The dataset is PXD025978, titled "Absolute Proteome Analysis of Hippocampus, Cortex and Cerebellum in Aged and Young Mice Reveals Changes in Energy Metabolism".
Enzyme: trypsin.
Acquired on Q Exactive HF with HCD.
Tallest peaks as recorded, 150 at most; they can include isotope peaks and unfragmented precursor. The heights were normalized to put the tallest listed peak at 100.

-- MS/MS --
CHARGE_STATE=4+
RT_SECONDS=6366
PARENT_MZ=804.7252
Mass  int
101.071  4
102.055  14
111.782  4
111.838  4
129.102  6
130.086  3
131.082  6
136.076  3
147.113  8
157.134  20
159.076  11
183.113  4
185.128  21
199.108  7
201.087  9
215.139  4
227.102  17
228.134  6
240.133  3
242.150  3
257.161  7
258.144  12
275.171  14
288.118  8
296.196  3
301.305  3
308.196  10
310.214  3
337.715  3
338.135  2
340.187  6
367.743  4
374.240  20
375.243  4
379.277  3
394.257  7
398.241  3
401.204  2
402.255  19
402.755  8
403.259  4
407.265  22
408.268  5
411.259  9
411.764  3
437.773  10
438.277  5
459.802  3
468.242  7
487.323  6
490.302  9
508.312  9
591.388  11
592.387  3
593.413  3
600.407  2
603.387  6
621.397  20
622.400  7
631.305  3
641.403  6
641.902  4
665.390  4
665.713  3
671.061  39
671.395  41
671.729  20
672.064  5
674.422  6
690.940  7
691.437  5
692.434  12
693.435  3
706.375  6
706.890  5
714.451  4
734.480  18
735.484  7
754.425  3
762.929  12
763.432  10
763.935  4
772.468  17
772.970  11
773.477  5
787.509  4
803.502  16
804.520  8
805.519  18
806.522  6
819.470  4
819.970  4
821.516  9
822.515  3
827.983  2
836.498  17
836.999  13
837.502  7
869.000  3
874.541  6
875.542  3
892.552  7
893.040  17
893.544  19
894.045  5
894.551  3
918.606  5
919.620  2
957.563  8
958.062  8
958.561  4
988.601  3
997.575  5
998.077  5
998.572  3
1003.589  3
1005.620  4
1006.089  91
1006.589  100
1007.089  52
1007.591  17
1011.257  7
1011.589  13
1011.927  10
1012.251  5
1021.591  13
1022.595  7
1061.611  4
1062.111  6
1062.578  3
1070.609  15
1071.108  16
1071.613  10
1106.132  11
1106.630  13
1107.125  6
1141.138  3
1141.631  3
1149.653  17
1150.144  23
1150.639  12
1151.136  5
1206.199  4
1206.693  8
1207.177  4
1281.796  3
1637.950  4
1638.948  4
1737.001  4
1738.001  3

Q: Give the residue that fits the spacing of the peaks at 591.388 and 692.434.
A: The two peaks differ by 101.046; this matches threonine (T), residue mass 101.048.

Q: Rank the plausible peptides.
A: LAPPLVTLLSAEPELQYVALRNINLIVQK - firm, 99%

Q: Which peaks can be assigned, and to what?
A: {"1006.589": "y17++ iso1", "1006.089": "y17++", "1007.089": "y17++ iso2", "671.395": "y17+++ iso1", "671.061": "y17+++", "407.265": "internal PPLV", "185.128": "b2", "621.397": "internal PPLVTL", "374.240": "y3", "157.134": "a2", "671.729": "y17+++ iso2", "893.544": "y15++ iso1", "1149.653": "y20++", "893.040": "y15++", "227.102": "internal EP", "836.498": "y14++", "1007.591": "y17++ iso3", "772.468": "y13++", "1071.108": "y18++ iso1", "1070.609": "y18++", "275.171": "y2", "102.055": "immonium E", "1011.589": "y27+++ iso1", "836.999": "y14++ iso1", "1106.630": "y19++ iso1", "258.144": "y2-NH3", "692.434": "b7", "772.970": "y13++ iso1", "159.076": "internal SA", "1106.132": "y19++", "591.388": "b6", "308.196": "internal PPL", "1071.613": "y18++ iso2", "1011.927": "y27+++ iso2", "411.259": "internal PLVT", "508.312": "internal PPLVT", "201.087": "internal AE", "288.118": "internal SAE", "957.563": "y16++", "147.113": "y1", "958.062": "y16++ iso1", "690.940": "y12++", "199.108": "internal EP-CO", "257.161": "y2-H2O", "468.242": "internal PELQ", "837.502": "y14++ iso2", "1011.257": "y27+++", "622.400": "internal PPLVTL iso1", "1107.125": "y19++ iso2", "487.323": "y4", "340.187": "internal PEL", "641.403": "y11++", "129.102": "y1-H2O", "674.422": "b7-H2O", "131.082": "internal SA-CO", "1062.111": "y18-H2O++ iso1", "228.134": "internal NI", "894.045": "y15++ iso2", "691.437": "y12++ iso1", "997.575": "y17-NH3++", "918.606": "b9", "672.064": "y17+++ iso3", "408.268": "internal PPLV iso1", "998.077": "y17-NH3++ iso1", "773.477": "y13++ iso2", "641.902": "y11++ iso1", "1061.611": "y18-H2O++", "101.071": "immonium Q", "375.243": "y3 iso1", "215.139": "internal TL", "958.561": "y16++ iso2", "714.451": "y6", "787.509": "b8-H2O", "592.387": "b6 iso1", "693.435": "b7 iso1", "1141.138": "y20-NH3++", "130.086": "y1-NH3", "894.551": "y15++ iso3", "242.150": "internal LQ", "1281.796": "y11", "998.572": "y17-NH3++ iso2", "631.305": "internal PELQY", "136.076": "immonium Y", "1141.631": "y20-NH3++ iso1", "310.214": "internal PLV", "600.407": "y5", "401.204": "internal LSAE", "827.983": "y14-NH3++"}

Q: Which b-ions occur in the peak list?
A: b2, b6, b7 and b9.

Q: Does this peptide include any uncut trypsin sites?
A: No cut occurred after R21, so the count is 1.